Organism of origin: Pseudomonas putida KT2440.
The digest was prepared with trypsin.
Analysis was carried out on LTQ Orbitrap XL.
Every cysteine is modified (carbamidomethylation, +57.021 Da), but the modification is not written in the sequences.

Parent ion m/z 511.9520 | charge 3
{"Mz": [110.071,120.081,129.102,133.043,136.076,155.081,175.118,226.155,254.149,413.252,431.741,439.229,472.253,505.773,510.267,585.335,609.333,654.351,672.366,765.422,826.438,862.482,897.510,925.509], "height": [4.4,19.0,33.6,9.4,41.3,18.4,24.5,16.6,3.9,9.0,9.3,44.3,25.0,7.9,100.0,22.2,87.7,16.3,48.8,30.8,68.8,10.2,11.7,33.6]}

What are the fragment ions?
120.08: b2-NH3++ | 136.08: imm. Y | 155.08: int. PG | 175.12: y1 | 254.15: int. PGV | 431.74: y8++ | 439.23: y3 | 472.25: b4 | 510.27: y4 | 585.34: b5 | 609.33: y5 | 654.35: b6-H2O | 672.37: b6 | 765.42: y7 | 826.44: b8 | 862.48: y8 | 897.51: a9 | 925.51: b9

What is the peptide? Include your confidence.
{"VRTDISPGVVAYTR": "firm"}

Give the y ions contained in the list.
y1, y3, y4, y5, y7 and y8.